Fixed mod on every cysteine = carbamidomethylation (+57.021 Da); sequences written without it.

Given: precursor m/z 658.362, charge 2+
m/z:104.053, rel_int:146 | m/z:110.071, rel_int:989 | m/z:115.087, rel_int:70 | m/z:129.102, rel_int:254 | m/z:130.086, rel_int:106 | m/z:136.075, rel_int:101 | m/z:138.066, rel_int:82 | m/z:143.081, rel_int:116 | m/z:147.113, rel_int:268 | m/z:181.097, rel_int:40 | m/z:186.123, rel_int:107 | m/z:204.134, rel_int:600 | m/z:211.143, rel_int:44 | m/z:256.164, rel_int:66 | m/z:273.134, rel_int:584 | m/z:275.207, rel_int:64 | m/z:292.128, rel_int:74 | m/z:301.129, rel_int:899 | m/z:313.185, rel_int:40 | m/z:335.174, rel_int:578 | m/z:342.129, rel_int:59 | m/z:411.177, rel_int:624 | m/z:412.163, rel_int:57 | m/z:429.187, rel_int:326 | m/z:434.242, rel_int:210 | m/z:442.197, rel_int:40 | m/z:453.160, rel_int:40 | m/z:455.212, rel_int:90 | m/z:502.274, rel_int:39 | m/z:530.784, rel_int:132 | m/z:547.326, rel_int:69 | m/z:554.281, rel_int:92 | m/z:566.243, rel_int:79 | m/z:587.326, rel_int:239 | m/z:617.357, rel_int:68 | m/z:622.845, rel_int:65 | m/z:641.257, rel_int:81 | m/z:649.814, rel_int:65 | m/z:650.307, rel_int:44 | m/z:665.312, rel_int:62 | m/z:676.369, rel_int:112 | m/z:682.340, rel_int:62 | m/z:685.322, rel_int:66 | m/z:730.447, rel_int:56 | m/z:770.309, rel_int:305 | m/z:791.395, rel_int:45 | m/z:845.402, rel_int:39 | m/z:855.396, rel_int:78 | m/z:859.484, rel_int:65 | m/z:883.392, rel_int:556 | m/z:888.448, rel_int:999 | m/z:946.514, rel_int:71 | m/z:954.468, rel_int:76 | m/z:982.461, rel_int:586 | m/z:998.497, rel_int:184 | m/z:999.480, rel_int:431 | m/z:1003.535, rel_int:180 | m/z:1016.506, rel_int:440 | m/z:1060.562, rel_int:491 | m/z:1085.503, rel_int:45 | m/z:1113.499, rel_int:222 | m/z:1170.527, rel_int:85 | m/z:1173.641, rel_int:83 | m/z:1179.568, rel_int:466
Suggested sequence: AALGGSEINEVKK 0.99
Calculated mass: 1314.7143 Da
Share of listed intensity explained: 18%
Bond coverage: 10 of 12
Neutral mass: 1314.709 Da
Peptide ends: one end was not made by the enzyme
Order taken from the database: N9-V11
Fragment annotation:
m/z:104.053, rel_int:146, label:? | m/z:110.071, rel_int:989, label:? | m/z:115.087, rel_int:70, label:a(2) | m/z:129.102, rel_int:254, label:y(1)-H2O | m/z:130.086, rel_int:106, label:y(1)-NH3 | m/z:136.075, rel_int:101, label:? | m/z:138.066, rel_int:82, label:? | m/z:143.081, rel_int:116, label:b(2) | m/z:147.113, rel_int:268, label:y(1) | m/z:181.097, rel_int:40, label:? | m/z:186.123, rel_int:107, label:? | m/z:204.134, rel_int:600, label:? | m/z:211.143, rel_int:44, label:? | m/z:256.164, rel_int:66, label:b(3) | m/z:273.134, rel_int:584, label:? | m/z:275.207, rel_int:64, label:y(2) | m/z:292.128, rel_int:74, label:? | m/z:301.129, rel_int:899, label:? | m/z:313.185, rel_int:40, label:b(4) | m/z:335.174, rel_int:578, label:? | m/z:342.129, rel_int:59, label:? | m/z:411.177, rel_int:624, label:? | m/z:412.163, rel_int:57, label:? | m/z:429.187, rel_int:326, label:? | m/z:434.242, rel_int:210, label:? | m/z:442.197, rel_int:40, label:? | m/z:453.160, rel_int:40, label:? | m/z:455.212, rel_int:90, label:? | m/z:502.274, rel_int:39, label:y(9)^2 | m/z:530.784, rel_int:132, label:y(10)^2 | m/z:547.326, rel_int:69, label:? | m/z:554.281, rel_int:92, label:? | m/z:566.243, rel_int:79, label:? | m/z:587.326, rel_int:239, label:y(11)^2 | m/z:617.357, rel_int:68, label:y(5) | m/z:622.845, rel_int:65, label:y(12)^2 | m/z:641.257, rel_int:81, label:? | m/z:649.814, rel_int:65, label:? | m/z:650.307, rel_int:44, label:? | m/z:665.312, rel_int:62, label:? | m/z:676.369, rel_int:112, label:? | m/z:682.340, rel_int:62, label:? | m/z:685.322, rel_int:66, label:? | m/z:730.447, rel_int:56, label:y(6) | m/z:770.309, rel_int:305, label:? | m/z:791.395, rel_int:45, label:? | m/z:845.402, rel_int:39, label:? | m/z:855.396, rel_int:78, label:? | m/z:859.484, rel_int:65, label:y(7) | m/z:883.392, rel_int:556, label:? | m/z:888.448, rel_int:999, label:? | m/z:946.514, rel_int:71, label:y(8) | m/z:954.468, rel_int:76, label:? | m/z:982.461, rel_int:586, label:? | m/z:998.497, rel_int:184, label:? | m/z:999.480, rel_int:431, label:? | m/z:1003.535, rel_int:180, label:y(9) | m/z:1016.506, rel_int:440, label:? | m/z:1060.562, rel_int:491, label:y(10) | m/z:1085.503, rel_int:45, label:? | m/z:1113.499, rel_int:222, label:? | m/z:1170.527, rel_int:85, label:? | m/z:1173.641, rel_int:83, label:y(11) | m/z:1179.568, rel_int:466, label:?

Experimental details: FASP (pure cultures, matrix 1) or S-Trap (matrices 2, 3) lysis and tryptic digestion, C18 desalting; peptides mixed at defined ratios; 1 µg on 75 cm C18 nanoLC, 140 min gradient, Orbitrap Exploris 480 DDA top15. Protease used: trypsin. The spectra come from Orbitrap Exploris 480, and fragmentation was by HCD.